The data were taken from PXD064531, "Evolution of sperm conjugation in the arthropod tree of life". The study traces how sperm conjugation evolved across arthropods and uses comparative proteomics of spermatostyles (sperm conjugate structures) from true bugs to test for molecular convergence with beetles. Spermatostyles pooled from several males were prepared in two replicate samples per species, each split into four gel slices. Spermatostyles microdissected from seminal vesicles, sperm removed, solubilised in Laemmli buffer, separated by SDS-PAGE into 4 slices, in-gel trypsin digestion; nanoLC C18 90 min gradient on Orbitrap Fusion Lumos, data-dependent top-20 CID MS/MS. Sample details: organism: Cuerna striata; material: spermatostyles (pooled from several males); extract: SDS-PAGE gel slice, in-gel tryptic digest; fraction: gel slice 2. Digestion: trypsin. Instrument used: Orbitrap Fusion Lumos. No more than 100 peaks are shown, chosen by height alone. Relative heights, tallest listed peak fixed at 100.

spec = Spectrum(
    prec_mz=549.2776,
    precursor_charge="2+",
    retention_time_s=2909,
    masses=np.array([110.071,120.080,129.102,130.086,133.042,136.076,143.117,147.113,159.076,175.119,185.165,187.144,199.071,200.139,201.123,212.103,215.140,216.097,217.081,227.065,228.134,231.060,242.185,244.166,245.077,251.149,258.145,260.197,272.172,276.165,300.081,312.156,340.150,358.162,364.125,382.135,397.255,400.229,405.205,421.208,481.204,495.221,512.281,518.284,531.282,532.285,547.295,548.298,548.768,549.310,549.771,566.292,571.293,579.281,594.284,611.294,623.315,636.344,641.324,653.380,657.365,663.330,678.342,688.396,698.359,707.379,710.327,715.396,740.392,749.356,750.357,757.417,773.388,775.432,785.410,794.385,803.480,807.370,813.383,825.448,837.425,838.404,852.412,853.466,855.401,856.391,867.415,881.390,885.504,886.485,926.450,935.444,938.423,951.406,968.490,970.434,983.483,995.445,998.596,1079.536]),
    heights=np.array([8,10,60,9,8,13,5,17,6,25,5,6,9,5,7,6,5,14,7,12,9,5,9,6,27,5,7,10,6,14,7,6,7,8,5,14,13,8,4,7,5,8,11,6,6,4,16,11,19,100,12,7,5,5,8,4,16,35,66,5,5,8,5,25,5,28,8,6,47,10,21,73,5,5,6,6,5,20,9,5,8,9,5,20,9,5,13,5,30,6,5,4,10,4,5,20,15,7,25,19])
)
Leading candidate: EDLVEDHLK
How sure: very strong, 99%
Matched intensity: 28%
Bond coverage: 7 of 8
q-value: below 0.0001
Residues whose order the peaks leave open: E1-D2
Ion assignments: 110.071 imm. H | 129.102 y1-H2O | 130.086 y1-NH3 | 147.113 y1 | 217.081 a2 | 227.065 b2-H2O | 242.185 y2-H2O | 245.077 b2 | 260.197 y2 | 340.150 b3-H2O | 358.162 b3 | 364.125 internal-EDH-H2O | 382.135 internal-EDH | 397.255 y3 | 481.204 internal-VEDH | 495.221 internal-EDHL | 512.281 y4 | 623.315 y5-H2O | 641.324 y5 | 740.392 y6
Probable co-eluting peptide: TGGMSDFPQR, charge 2, m/z 548.25; its peaks: 159.076 b2 | 175.119 y1 | 216.097 b3 | 400.229 y3 | 547.295 y4 | 749.356 y6